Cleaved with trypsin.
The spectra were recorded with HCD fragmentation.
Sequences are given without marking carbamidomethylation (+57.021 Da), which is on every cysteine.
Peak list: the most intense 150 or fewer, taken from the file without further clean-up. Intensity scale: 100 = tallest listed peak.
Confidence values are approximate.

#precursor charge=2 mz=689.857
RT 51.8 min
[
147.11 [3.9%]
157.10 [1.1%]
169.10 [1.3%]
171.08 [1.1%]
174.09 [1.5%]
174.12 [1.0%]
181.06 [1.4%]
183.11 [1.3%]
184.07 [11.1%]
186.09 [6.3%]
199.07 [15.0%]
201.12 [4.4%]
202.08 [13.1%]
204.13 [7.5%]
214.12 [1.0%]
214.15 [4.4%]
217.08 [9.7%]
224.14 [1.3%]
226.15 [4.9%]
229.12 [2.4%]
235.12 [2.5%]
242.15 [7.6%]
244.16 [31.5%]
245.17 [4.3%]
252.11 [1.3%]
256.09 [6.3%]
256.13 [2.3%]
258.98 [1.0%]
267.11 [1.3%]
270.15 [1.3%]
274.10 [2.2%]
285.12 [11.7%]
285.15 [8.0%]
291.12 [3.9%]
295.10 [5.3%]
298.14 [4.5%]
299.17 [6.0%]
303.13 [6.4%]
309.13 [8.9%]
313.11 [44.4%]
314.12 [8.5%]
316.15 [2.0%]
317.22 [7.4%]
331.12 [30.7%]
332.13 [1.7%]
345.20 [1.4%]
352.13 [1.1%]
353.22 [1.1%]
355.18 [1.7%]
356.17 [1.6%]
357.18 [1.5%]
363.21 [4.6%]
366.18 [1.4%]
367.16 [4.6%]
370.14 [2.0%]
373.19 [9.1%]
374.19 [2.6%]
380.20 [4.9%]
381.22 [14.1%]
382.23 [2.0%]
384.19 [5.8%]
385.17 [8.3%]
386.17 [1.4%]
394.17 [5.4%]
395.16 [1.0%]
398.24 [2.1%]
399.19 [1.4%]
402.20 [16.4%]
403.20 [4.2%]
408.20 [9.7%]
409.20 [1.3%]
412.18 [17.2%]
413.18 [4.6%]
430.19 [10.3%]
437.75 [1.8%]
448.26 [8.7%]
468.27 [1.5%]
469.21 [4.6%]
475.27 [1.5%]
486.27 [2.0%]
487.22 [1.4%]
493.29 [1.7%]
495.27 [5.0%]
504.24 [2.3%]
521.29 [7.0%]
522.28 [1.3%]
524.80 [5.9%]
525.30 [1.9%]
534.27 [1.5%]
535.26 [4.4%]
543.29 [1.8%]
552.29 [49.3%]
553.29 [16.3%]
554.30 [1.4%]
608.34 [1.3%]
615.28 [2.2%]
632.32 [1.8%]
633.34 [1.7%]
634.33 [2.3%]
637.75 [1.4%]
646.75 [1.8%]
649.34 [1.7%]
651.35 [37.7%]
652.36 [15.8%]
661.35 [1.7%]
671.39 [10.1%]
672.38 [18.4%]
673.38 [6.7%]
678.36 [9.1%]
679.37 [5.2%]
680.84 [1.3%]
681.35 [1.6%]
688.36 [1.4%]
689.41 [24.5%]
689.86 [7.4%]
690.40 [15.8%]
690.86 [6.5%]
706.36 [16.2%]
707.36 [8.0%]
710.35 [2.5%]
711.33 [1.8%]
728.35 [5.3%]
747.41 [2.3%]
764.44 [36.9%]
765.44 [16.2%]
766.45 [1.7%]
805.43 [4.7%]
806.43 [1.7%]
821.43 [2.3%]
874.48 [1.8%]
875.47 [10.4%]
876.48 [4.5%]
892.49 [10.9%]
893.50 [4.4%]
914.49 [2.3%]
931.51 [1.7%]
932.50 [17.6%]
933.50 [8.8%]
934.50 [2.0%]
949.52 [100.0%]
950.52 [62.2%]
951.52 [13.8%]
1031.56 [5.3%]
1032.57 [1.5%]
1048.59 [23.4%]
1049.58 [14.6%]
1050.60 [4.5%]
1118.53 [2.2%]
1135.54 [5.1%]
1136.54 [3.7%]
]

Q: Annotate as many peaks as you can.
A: 147.11 [y1 +K] | 244.16 [y2 +P] | 381.22 [y3 +H] | 495.27 [y4 +N] | 552.29 [y5 +G] | 651.35 [y6 +V] | 764.44 [y7 +L] | 892.49 [y8 +Q] | 949.52 [y9 +G] | 475.27 [y9²⁺] | 1048.59 [y10 +V] | 524.80 [y10²⁺] | 661.35 [y13²⁺ +GSE] | 202.08 [b3 +GGS] | 331.12 [b4 +E] | 430.19 [b5 +V] | 487.22 [b6 +G] | 615.28 [b7 +Q] | 728.35 [b8 +L] | 1135.54 [b12] | 226.15 [y2-H2O] | 363.21 [y3-H2O] | 535.26 [y5-NH3] | 634.33 [y6-NH3] | 747.41 [y7-NH3] | 875.47 [y8-NH3] | 932.50 [y9-NH3] | 1031.56 [y10-NH3] | 184.07 [b3-H2O] | 313.11 [b4-H2O] | 412.18 [b5-H2O] | 469.21 [b6-H2O] | 710.35 [b8-H2O] | 711.33 [b8-NH3] | 1118.53 [b12-NH3] | 174.09 [a3] | 303.13 [a4] | 402.20 [a5] | 680.84 [prec-H2O²⁺] | 689.86 [prec²⁺] | 157.10 [int VG] | 186.09 [int GQ] | 199.07 [int SE-H2O] | 201.12 [int EV-CO] | 214.15 [int QL-CO] | 217.08 [int SE] | 229.12 [int EV] | 235.12 [int HP] | 242.15 [int QL] | 252.11 [int NH] | 256.09 [int GSE-H2O] | 274.10 [int GSE] | 285.15 [int VGQ] | 298.14 [int SEV-H2O] | 299.17 [int GQL] | 309.13 [int GNH] | 316.15 [int SEV] | 398.24 [int VGQL] | 408.20 [int VGNH] | 245.17 [y2 M+1] | 314.12 [b4-H2O M+1] | 332.13 [b4 M+1] | 382.23 [y3 M+1] | 403.20 [a5 M+1] | 409.20 [int VGNH M+1] | 413.18 [b5-H2O M+1] | 525.30 [y10²⁺ M+1] | 553.29 [y5 M+1] | 554.30 [y5 M+2] | 652.36 [y6 M+1] | 765.44 [y7 M+1] | 766.45 [y7 M+2] | 876.48 [y8-NH3 M+1] | 893.50 [y8 M+1] | 933.50 [y9-NH3 M+1] | 934.50 [y9-NH3 M+2] | 950.52 [y9 M+1] | 951.52 [y9 M+2] | 1032.57 [y10-NH3 M+1] | 1136.54 [b12 M+1]

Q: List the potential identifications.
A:
#1 GGSEVGQLVGNHPK | 0.99

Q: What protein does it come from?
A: Thioredoxin (B9G79_06925, A0A1Z3N778, Bdellovibrio bacteriovorus), residues 84 to 97; it is shared, with other genes numbering 1.

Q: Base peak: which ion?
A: For m/z 949.52, the assignment is y9: the last 9 residues (GQLVGNHPK), charge 1+.

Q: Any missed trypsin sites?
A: None present.

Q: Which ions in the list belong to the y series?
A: y1, y2, y3, y4, y5, y6, y7, y8, y9, y10 and y13.